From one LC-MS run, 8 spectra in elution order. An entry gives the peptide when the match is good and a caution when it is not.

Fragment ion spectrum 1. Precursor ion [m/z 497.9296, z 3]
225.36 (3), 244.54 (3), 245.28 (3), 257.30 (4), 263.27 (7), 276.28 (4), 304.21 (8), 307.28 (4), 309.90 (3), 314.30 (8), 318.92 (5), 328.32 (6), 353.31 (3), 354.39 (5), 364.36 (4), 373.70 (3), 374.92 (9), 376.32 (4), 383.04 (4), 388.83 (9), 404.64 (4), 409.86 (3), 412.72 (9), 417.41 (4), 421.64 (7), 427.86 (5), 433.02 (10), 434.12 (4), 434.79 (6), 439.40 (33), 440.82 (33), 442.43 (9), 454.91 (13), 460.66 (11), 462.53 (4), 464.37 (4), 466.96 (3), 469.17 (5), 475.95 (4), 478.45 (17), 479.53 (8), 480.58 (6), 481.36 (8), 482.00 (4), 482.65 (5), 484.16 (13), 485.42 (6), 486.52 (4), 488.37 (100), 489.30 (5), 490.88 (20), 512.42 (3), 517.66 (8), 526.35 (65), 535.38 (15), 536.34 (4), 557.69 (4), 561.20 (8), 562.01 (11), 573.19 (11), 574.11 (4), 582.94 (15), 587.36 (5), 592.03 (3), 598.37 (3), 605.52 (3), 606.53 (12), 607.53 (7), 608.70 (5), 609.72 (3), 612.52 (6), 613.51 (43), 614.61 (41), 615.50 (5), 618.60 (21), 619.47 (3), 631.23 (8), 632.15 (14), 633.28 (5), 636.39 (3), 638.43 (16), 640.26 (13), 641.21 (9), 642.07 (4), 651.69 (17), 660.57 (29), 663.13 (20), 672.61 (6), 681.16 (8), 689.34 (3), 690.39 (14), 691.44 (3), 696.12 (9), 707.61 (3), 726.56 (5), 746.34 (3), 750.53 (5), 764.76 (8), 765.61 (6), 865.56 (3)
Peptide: AATSEGPLFAASIEK
How sure: 35%
Fragment matches: 488.37: y9++, 618.60: y6, 442.43: b5-H2O, 619.47: y6 isotope

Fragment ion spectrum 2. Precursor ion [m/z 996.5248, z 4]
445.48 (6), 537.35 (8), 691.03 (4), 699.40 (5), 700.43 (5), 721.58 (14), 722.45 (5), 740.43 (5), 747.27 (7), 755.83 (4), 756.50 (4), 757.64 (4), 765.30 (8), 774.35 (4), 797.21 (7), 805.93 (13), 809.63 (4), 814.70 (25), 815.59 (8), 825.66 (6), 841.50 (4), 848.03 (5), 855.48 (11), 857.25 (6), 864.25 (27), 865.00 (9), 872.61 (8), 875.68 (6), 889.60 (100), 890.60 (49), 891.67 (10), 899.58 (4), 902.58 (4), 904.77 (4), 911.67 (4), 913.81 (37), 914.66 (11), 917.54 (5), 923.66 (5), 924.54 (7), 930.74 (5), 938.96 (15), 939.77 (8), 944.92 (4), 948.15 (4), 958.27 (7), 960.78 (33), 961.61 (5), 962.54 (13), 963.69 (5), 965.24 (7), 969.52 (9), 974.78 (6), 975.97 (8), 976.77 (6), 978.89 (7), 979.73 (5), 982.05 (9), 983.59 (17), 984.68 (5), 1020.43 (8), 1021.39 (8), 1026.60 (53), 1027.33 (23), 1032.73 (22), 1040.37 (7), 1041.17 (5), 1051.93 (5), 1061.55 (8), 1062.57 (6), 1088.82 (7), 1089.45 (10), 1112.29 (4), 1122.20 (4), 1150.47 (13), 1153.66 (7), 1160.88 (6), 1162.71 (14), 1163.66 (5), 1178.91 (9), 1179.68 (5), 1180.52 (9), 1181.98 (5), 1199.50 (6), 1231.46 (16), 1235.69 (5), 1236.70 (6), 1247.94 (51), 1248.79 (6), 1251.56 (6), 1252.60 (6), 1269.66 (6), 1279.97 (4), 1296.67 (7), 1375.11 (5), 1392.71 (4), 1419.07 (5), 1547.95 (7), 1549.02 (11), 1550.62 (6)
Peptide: QDQSVQKEEELTLVVVPRPEGVGTESSTAPAPSPPVPK
How sure: 99%
PTMs: none
Share of listed intensity explained: 33%
Fragment matches: 889.60: y9, 890.60: y9 isotope, 913.81: b16++, 960.78: y10, 864.25: b15++, 814.70: b7 or b14++, 1231.46: b22++, 721.58: y7, 1178.91: y24++, 872.61: y9-NH3, 765.30: b13++, 1547.95: b29++, 722.45: y7 isotope, 1235.69: y13, 961.61: y10 isotope

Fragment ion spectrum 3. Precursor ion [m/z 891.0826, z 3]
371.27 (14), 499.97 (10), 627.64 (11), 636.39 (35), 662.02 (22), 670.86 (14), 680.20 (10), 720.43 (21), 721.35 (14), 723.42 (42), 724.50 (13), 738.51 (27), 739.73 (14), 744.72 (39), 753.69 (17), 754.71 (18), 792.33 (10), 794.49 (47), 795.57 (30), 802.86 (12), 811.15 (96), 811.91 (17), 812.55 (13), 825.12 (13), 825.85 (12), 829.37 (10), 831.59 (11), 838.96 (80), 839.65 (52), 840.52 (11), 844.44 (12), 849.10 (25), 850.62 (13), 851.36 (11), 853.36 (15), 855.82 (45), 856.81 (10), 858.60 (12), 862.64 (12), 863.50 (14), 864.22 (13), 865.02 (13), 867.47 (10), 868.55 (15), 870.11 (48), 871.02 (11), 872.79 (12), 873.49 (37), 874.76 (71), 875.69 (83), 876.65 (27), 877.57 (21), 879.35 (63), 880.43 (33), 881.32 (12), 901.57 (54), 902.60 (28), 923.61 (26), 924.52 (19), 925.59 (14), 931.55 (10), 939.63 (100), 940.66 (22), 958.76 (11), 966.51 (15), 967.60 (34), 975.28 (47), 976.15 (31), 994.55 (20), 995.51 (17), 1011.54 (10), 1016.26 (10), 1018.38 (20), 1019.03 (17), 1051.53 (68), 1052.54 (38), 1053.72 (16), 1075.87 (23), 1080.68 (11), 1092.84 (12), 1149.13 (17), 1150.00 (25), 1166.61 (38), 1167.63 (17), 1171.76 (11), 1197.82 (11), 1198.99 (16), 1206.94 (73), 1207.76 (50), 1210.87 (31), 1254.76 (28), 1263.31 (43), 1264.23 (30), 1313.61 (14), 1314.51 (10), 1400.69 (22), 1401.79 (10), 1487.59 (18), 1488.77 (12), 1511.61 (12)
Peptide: NHHVHLYPWSSFDGAEASNFDIK
How sure: 99%
PTMs: none
Share of listed intensity explained: 49%
Fragment matches: 939.63: b16++, 811.15: b13++, 1206.94: b21++, 874.76: b15++, 1051.53: y10, 901.57: b7, 839.65: b14++, 975.28: b17++, 794.49: y7, 1263.31: b22++, 723.42: y6, 744.72: y14++, 1052.54: y10 isotope, 1166.61: y11, 636.39: y5, 967.60: y17++, 1210.87: y21++, 795.57: y7 isotope, 902.60: b7 isotope, 738.51: b6, 923.61: y8, 1075.87: b19++, 1400.69: y13, 720.43: b6-H2O, 994.55: y9, 924.52: y8 isotope, 1149.13: b20++, 753.69: b12++, 1313.61: y12, 724.50: y6 isotope, 1092.84: y19++, 499.97: b8++, 1314.51: y12 isotope, 680.20: b11++, 1401.79: y13 isotope

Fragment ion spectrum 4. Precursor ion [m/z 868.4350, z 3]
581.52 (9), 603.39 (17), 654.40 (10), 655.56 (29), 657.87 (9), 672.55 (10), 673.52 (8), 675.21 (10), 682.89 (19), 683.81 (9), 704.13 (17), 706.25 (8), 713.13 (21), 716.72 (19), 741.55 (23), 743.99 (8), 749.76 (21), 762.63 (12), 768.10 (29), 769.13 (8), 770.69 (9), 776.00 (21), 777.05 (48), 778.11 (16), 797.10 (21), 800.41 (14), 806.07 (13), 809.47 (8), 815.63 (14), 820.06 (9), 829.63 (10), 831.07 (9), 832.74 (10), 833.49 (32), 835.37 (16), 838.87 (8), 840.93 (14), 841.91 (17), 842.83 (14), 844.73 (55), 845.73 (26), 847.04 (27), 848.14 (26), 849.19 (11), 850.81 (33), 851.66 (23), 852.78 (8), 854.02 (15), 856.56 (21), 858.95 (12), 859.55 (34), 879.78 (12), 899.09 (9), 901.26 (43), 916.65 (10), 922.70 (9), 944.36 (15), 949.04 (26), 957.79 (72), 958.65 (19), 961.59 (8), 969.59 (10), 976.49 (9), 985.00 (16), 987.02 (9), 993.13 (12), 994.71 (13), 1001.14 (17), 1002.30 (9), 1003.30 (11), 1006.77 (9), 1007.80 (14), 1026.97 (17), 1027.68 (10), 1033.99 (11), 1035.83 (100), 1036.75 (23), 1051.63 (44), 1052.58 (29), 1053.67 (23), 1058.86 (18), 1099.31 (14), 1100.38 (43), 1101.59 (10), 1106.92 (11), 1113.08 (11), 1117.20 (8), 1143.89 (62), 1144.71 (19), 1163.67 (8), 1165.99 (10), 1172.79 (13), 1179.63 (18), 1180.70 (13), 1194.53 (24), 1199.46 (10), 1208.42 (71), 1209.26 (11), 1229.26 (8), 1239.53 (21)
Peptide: TSESEGVLLHGEGQQGDYITLELK
How sure: 99%
PTMs: none
Share of listed intensity explained: 37%
Fragment matches: 1035.83: y19++, 957.79: y17++, 1208.42: y22++, 1143.89: y21++, 844.73: y15++, 777.05: b15++, 1051.63: y9 or b20++, 901.26: y16++, 1100.38: y20++, 713.13: b14++, 1239.53: b12, 776.00: y14++, 682.89: y12++, 1179.63: y10, 1001.14: b19++, 603.39: y5, 1172.79: b22++, 1180.70: y10 isotope, 1229.26: b23++

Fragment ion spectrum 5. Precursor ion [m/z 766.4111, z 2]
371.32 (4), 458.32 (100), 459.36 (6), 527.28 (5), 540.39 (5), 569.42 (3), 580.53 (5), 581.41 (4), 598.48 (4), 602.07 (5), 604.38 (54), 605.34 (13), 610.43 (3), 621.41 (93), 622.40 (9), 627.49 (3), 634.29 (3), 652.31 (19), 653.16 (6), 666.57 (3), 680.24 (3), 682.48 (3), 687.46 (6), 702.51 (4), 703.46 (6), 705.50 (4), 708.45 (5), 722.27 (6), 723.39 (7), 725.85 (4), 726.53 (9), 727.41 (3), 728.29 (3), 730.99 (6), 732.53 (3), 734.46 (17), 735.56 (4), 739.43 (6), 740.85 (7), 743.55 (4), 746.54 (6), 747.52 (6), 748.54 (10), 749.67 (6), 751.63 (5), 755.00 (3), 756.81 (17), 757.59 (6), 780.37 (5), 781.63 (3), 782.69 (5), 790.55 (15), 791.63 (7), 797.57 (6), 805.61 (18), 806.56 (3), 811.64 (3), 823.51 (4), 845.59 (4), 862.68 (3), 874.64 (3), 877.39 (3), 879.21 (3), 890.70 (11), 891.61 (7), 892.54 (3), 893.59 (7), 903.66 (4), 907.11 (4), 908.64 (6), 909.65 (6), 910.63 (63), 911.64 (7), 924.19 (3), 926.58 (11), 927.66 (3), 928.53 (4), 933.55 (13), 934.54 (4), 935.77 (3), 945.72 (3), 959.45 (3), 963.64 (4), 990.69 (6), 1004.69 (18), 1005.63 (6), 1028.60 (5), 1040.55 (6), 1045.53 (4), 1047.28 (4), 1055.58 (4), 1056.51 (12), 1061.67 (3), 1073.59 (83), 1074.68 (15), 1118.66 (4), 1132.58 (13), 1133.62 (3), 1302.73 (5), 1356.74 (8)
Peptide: RAADIAEALYSVPR
How sure: 90%
Could also be: VEGLQAQALYPWR selected as M+1 5%
Different peptides fit this precursor.
PTMs: none
Share of listed intensity explained: 37%
Fragment matches for the leading candidate: 458.32: y4, 621.41: y5, 604.38: y5-NH3, 805.61: y7, 734.46: y6, 605.34: y5-NH3 isotope, 1056.51: b10-H2O, 622.40: y5 isotope, 893.59: b9-H2O, 459.36: y4 isotope, 527.28: b5, 780.37: b8-H2O, 598.48: b6, 371.32: y3, 1118.66: y10, 735.56: y6 isotope, 806.56: y7 isotope

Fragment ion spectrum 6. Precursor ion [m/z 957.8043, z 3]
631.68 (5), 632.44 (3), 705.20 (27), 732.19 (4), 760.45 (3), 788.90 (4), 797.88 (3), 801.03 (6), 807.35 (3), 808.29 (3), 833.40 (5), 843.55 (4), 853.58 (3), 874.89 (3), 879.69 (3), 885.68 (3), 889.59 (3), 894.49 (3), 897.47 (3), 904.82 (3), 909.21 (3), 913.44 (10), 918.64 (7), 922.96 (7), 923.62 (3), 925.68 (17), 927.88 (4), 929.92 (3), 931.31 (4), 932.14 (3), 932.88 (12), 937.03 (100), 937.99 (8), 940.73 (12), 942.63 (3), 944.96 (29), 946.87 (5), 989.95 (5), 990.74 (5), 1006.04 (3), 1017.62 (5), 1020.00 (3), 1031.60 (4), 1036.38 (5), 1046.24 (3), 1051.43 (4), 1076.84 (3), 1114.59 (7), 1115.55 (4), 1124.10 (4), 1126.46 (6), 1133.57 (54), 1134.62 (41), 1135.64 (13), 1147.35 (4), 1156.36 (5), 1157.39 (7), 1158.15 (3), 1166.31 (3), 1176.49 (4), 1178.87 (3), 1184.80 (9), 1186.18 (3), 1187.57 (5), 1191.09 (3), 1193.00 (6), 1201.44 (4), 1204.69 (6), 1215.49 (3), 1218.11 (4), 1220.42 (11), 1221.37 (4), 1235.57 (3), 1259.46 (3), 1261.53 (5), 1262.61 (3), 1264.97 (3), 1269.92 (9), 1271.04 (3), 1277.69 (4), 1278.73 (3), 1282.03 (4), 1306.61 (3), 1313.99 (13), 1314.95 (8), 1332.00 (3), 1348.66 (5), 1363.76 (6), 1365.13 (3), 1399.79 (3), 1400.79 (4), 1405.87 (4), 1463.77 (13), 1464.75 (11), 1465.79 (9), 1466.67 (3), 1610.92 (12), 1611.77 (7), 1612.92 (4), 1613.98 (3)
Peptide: M[+15.9949]SVVAPVREEYADFKPFEQAWEVK
How sure: 99%
PTMs: oxidation on M1
Share of listed intensity explained: 28%
Fragment matches: 1133.57: y9, 1134.62: y9 isotope, 1313.99: b22++, 1463.77: b13, 1610.92: b14, 1464.75: b13 isotope, 1220.42: y20++, 1184.80: y19++, 1269.92: y21++, 1114.59: b10, 1611.77: b14 isotope, 1348.66: b12, 1277.69: b11, 1278.73: b11 isotope, 889.59: y7, 760.45: y6

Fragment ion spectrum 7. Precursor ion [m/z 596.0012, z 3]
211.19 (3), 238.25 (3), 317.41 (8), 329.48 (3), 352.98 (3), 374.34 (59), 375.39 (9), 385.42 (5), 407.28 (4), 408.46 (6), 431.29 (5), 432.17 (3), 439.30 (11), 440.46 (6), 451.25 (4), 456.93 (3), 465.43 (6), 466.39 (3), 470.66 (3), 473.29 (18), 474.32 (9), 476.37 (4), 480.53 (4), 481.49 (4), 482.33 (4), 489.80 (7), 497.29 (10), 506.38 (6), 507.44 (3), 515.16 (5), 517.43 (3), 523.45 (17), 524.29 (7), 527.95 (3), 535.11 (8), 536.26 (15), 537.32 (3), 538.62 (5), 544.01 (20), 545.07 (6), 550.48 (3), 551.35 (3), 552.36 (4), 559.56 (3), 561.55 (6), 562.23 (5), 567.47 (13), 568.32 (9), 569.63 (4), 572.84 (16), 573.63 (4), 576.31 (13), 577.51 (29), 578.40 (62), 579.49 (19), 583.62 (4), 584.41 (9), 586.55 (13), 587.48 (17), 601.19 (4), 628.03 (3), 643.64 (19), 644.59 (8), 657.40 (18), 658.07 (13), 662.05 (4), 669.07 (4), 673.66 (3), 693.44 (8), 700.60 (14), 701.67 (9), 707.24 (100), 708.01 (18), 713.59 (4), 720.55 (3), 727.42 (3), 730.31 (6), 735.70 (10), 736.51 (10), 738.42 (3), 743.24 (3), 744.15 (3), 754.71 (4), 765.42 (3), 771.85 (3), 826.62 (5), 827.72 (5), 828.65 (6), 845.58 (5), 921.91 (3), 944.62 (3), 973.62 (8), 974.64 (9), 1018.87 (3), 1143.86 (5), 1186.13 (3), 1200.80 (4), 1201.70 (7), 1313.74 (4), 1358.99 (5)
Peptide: LNLENEIFIGGLVGAAR
How sure: 99%
PTMs: none
Share of listed intensity explained: 39%
Fragment matches: 707.24: b13++, 374.34: y4, 544.01: b9++, 643.64: y7, 657.40: b12++, 473.29: y5, 700.60: y8, 567.47: b5-NH3, 586.55: y6, 735.70: b14++, 375.39: y4 isotope, 584.41: b5, 535.11: b9-H2O++, 973.62: b8, 317.41: y3, 644.59: y7 isotope, 1143.86: b10, 826.62: b7, 1200.80: b11, 713.59: b6

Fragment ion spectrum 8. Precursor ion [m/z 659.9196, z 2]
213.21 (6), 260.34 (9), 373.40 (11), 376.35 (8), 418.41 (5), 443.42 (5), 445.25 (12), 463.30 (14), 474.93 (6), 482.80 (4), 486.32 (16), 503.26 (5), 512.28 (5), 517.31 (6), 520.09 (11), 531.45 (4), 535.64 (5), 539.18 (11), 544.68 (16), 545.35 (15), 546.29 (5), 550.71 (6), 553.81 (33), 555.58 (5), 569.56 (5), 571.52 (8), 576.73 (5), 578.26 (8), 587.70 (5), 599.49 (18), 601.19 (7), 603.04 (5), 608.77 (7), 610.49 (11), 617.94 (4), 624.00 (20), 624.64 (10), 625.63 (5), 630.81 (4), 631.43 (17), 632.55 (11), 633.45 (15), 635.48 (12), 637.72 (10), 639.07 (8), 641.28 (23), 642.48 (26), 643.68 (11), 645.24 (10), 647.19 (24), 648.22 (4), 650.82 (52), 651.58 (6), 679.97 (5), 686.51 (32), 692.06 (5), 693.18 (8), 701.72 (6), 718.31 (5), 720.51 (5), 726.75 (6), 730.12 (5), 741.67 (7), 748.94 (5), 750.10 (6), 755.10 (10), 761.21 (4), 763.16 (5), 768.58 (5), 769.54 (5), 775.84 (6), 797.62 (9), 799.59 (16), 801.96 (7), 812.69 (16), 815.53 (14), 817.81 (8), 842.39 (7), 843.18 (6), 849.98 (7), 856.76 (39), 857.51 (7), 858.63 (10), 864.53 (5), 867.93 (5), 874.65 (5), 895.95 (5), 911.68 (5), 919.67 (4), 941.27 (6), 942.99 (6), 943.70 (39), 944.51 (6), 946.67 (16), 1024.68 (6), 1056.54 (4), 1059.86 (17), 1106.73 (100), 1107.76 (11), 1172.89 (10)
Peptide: VLYSGLSLLILK
How sure: 99%
PTMs: none
Share of listed intensity explained: 45%
Fragment matches: 1106.73: y10, 650.82: parent-H2O++, 943.70: y9, 856.76: y8, 553.81: y10++, 686.51: y6, 599.49: y5, 486.32: y4, 946.67: b9, 799.59: y7, 633.45: b6, 463.30: b4, 815.53: b8-H2O, 445.25: b4-H2O, 610.49: y11++, 1107.76: y10 isotope, 373.40: y3, 1172.89: b11, 260.34: y2, 376.35: b3, 213.21: b2, 944.51: y9 isotope, 720.51: b7

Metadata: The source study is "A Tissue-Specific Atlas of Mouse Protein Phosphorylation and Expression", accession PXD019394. Origin (species): Mus musculus. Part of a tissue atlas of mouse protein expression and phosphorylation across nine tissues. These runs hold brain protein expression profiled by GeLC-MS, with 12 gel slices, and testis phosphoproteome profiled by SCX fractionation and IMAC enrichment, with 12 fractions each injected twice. The sample: run type: fraction series; material: brain; extract: whole proteome, in-gel tryptic digest; fraction: 3. The proteins were cleaved with trypsin. Instrument: LTQ Orbitrap; fragmentation: CID. MS2 resolution: low (0.5 m/z tolerance).